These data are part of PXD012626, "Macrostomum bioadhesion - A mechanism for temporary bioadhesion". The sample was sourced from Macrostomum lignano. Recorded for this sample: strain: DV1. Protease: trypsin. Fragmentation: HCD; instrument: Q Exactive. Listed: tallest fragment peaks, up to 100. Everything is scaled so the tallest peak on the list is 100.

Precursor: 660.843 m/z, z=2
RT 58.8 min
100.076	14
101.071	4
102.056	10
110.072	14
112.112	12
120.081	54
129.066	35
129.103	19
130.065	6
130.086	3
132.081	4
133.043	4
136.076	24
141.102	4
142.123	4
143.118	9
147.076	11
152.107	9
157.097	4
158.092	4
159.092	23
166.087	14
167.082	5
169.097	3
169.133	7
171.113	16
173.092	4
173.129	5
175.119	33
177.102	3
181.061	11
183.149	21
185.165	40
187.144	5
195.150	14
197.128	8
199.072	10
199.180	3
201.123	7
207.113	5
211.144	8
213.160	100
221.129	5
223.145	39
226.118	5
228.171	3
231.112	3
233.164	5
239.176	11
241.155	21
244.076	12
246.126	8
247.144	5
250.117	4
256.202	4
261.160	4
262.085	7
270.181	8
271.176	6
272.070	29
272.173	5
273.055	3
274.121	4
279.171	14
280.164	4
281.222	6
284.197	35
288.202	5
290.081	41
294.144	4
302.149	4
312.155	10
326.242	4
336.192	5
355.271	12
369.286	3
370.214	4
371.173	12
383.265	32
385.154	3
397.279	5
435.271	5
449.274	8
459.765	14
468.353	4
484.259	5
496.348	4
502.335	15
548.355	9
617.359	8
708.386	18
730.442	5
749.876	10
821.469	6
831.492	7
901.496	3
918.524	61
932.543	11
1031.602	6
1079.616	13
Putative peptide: EC(cam)LPLC(cam)LFLR, confident
Modifications: carbamidomethylation on C2 and carbamidomethylation on C6
Molecular formula: C59H97N15O15S2
Calculated mass: 1319.6730 Da
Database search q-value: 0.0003
Order not shown by the fragments: E1-C2
Peak assignments: 918.524 (y7), 120.081 (imm(F)), 290.081 (b2), 175.119 (y1), 272.070 (b2-H2O), 708.386 (y5), 459.765 (y7++), 371.173 (int(C(cam)LP)), 102.056 (a1), 548.355 (y4), 262.085 (a2), 1031.602 (y8), 271.176 (y2-NH3), 821.469 (y6), 435.271 (y3), 484.259 (int(C(cam)LPL)), 288.202 (y2), 158.092 (y1-NH3), 133.043 (imm(C(cam))), 385.154 (b3-H2O), 901.496 (y7-NH3)